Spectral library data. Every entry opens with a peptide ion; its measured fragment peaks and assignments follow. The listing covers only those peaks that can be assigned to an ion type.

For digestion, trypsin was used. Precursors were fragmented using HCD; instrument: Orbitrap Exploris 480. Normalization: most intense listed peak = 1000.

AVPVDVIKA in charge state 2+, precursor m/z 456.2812
• 143.118(1000) = a2
• 171.112(243) = b2
• 200.140(28) = y2-H2O
• 201.123(63) = y2-NH3
• 218.150(264) = y2
• 312.155(371) = internal PVD
• 314.170(63) = internal VDV
• 328.187(38) = internal DVI
• 331.233(93) = y3
• 362.716(34) = y7-NH3++
• 371.228(532) = y7++
• 411.223(694) = internal VPVD
• 427.254(15) = internal VDVI
• 430.302(66) = y4
• 524.307(180) = internal PVDVI
• 545.329(346) = y5
• 644.397(201) = y6
• 652.405(41) = internal PVDVIK
• 741.449(318) = y7
Confidence: very high, 99%